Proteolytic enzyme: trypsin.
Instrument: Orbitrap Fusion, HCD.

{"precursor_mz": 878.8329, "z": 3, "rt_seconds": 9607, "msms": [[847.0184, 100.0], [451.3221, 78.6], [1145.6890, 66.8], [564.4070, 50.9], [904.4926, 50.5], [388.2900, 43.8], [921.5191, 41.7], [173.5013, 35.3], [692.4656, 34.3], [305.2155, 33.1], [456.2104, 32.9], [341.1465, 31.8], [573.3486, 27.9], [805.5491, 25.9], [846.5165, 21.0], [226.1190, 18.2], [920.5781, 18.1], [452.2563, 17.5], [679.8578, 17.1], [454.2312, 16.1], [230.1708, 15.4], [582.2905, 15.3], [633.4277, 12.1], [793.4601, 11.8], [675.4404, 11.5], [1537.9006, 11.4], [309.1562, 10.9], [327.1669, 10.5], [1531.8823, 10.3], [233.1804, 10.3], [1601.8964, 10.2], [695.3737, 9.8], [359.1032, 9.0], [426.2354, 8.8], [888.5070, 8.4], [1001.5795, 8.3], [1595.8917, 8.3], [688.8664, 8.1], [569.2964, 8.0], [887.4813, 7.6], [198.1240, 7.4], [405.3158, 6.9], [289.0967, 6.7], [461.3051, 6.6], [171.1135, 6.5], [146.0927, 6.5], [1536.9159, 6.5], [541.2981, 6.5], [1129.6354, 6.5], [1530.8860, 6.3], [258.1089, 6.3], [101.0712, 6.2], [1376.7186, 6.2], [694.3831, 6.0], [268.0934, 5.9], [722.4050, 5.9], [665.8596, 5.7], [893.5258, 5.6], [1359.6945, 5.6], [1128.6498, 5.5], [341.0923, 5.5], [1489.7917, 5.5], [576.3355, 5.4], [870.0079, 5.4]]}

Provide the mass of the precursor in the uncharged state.
Subtract 1.00728 from the m/z and multiply the result by 3: 2633.477 Da.

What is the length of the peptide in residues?
The peptide is 17 residues long.

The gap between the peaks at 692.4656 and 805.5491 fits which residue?
Observed difference: 113.0835. Matching residue: leucine or isoleucine (L/I). Residue mass: 113.0841.

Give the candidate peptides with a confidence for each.
QC[Carbamidomethyl]SLK[TMTpro]PTQEIPQDLQIK[TMTpro]
Match confidence: confident, 99%

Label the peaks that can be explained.
101.0712 = a1, 198.1240 = int. PQ-CO, 226.1190 = int. PQ, 258.1089 = int. QE, 289.0967 = b2, 305.2155 = cleaved tag, 309.1562 = int. PTQ-H2O, 327.1669 = int. PTQ, 341.1465 = int. PQD, 359.1032 = b3-NH3, 451.3221 = y1, 452.2563 = b5-H2O²⁺, 454.2312 = int. IPQD, 456.2104 = int. PTQE, 564.4070 = y2, 569.2964 = int. PTQEI, 573.3486 = y7²⁺, 582.2905 = int. PQDLQ, 633.4277 = int. SLK[TMTpro], 675.4404 = y3-NH3, 679.8578 = b9-H2O²⁺, 688.8664 = b9²⁺, 692.4656 = y3, 695.3737 = int. PQDLQI, 793.4601 = int. C[Carbamidomethyl]SLK[TMTpro], 805.5491 = y4, 893.5258 = a5, 904.4926 = b5-NH3, 920.5781 = y5, 921.5191 = b5, 1145.6890 = y7, 1359.6945 = b9-NH3, 1376.7186 = b9

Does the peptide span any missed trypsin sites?
No site was missed.

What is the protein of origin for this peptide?
Mixed lineage kinase domain-like protein (Mlkl, Q9D2Y4), residues 168 to 184.